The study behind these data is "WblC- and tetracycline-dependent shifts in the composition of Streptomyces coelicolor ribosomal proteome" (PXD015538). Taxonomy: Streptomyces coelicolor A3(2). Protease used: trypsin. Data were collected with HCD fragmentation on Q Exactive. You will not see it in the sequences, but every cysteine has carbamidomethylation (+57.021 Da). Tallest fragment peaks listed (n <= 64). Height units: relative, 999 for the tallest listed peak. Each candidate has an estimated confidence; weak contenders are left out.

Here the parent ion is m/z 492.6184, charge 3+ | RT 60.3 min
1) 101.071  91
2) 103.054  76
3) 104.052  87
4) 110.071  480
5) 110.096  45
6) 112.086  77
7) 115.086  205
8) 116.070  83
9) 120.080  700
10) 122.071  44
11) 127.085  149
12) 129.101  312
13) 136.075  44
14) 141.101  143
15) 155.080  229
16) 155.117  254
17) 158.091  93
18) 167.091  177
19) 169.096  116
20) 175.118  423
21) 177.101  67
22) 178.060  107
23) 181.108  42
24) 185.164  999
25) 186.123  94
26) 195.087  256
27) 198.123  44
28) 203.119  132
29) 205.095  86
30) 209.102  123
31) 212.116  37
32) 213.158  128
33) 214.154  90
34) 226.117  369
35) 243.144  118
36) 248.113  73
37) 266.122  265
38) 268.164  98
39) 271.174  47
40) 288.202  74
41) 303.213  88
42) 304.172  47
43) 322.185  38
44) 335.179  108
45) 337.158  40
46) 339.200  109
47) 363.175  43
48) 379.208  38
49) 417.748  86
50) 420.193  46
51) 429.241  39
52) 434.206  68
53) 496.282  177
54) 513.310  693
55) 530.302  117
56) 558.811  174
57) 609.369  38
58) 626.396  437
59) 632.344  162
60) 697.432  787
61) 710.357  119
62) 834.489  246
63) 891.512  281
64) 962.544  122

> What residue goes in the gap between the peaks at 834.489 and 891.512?
Gap: 57.023 | Match: glycine (G) | Residue mass: 57.021

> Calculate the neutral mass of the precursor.
From (m/z − 1.00728) × 3 we get 1474.833 Da.

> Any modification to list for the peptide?
The answer is no.

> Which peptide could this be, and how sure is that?
VIFGPAGHALPQLR
Chance of being right: 99%
Lower-ranked matches: none in contention

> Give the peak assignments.
101.071 immonium Q, 110.071 immonium H, 112.086 immonium R-17, 120.080 immonium F, 127.085 GP-28 internal, 141.101 PA-28 internal, 155.080 GP internal, 158.091 y1-17, 167.091 GH-28 internal, 169.096 PA internal, 175.118 y1, 177.101 FG-28 internal, 181.108 HA-28 internal, 185.164 a2, 195.087 GH internal, 198.123 PQ-28 internal, 205.095 FG internal, 209.102 HA internal, 213.158 b2, 226.117 PQ internal, 266.122 AGH internal, 271.174 y2-17, 288.202 y2, 322.185 HAL internal, 337.158 AGHA internal, 339.200 LPQ internal, 363.175 PAGH internal, 379.208 GHAL internal, 417.748 y7(2+), 496.282 b5-18, 513.310 y4, 530.302 y10(2+), 558.811 y11(2+), 609.369 y5-17, 626.396 y5, 632.344 y12(2+), 697.432 y6, 834.489 y7, 891.512 y8, 962.544 y9

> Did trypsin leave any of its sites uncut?
None were missed.

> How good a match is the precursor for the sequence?
Error in ppm: -5.1 (calculated m/z 492.6209).

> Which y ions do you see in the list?
y1, y2, y4, y5, y6, y7, y8, y9, y10, y11 and y12.